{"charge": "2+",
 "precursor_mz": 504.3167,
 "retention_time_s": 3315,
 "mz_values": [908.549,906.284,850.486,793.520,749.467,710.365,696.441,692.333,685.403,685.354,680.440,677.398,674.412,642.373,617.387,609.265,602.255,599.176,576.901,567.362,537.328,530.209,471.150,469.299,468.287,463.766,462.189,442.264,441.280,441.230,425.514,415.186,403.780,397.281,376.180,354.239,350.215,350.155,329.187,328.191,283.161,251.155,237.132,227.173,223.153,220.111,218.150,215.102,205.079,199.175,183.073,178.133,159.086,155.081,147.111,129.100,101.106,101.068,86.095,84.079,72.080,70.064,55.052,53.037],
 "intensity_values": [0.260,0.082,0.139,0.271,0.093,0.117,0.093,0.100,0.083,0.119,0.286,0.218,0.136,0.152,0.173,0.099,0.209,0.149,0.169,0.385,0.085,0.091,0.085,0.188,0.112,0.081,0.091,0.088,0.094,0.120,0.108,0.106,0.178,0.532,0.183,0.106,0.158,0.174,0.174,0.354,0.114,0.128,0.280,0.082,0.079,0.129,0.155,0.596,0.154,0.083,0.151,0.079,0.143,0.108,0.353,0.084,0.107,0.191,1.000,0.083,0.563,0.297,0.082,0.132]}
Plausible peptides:
1) VDLIVHIAK [near certain]
PTMs: none
Molecular formula: C47H82N12O12
Calculated mass: 1006.6175 Da
Mass error: +1.3 ppm
Bond coverage: 8 of 8
From protein: Glyceraldehyde-3-phosphate dehydrogenase (L484_006912, W9SF99)
Residues: 339-347
Cleavage: one end was not made by the enzyme
Order not fixed by the main ion series: none
Fragment ions: y1 +K 147.111 | y2 +A 218.150 | y4 +HI 468.287 | y5 +V 567.362 | y6 +I 680.440 | y7 +L 793.520 | y8 +D 908.549 | b2 +VD 215.102 | b3 +L 328.191 | b6 +IVH 677.398 | internal IVH 350.215 | V immonium 72.080 | K-NH3 immonium 84.079 | L/I immonium 86.095 | K immonium 101.106

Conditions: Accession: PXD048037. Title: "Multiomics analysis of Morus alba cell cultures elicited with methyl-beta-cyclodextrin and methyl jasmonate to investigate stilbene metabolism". Sample organism: Morus alba. Recorded for this sample: material: suspension culture cells; extract: total protein, phenol extraction, tryptic digest. Digestion enzyme: trypsin. Instrument: 6550 iFunnel Q-TOF LC/MS; fragmentation: CID.